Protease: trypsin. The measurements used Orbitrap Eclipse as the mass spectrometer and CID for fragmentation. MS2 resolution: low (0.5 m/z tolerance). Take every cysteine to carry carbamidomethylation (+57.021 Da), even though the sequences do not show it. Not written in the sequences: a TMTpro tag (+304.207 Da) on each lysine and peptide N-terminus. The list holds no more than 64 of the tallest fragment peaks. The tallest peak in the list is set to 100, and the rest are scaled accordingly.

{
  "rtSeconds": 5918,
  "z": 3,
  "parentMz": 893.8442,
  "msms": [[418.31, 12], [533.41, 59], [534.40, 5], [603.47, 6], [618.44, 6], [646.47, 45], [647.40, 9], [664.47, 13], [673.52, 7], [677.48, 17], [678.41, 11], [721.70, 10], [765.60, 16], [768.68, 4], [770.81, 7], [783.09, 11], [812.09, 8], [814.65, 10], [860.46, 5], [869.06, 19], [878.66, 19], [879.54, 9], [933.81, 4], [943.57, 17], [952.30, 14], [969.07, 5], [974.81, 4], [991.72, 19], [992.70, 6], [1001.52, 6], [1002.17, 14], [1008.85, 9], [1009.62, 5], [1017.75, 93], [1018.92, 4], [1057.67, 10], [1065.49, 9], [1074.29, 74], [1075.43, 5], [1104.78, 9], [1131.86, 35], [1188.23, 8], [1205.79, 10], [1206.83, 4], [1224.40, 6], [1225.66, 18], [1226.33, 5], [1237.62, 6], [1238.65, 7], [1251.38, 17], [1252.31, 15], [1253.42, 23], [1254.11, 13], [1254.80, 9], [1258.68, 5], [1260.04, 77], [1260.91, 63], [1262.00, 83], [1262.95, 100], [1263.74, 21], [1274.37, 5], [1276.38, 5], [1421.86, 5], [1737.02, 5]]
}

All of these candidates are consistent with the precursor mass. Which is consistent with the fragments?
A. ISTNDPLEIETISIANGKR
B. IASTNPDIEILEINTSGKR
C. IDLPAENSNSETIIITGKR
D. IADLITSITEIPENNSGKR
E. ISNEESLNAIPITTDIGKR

Option C: IDLPAENSNSETIIITGKR. Tally of matched b and y ions: 5 for A, 6 for B, 25 for C, 7 for D and 5 for E.

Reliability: near certain
Fragment matches: b1+ = 418.31 | b2+ = 533.41 | b2+ M+1 = 534.40 | y8++ = 603.47 | a3+ = 618.44 | y3+ = 664.47 | b10++ = 673.52 | y4+ = 765.60 | y11++ = 768.68 | y12++ = 812.09 | b5+ = 814.65 | y13++ = 869.06 | y5+ = 878.66 | y5+ M+1 = 879.54 | y14++ = 933.81 | b6+ = 943.57 | y15++ = 969.07 | y6+ = 991.72 | y6+ M+1 = 992.70 | b16++ or y16-H2O++ = 1008.85 | y16++ = 1017.75 | b7+ = 1057.67 | y17++ = 1074.29 | y7+ = 1104.78 | y18++ = 1131.86 | y8+ = 1205.79 | y8+ M+1 = 1206.83 | b18++ = 1253.42 | b9+ = 1258.68 | y10+ = 1421.86 | y13+ = 1737.02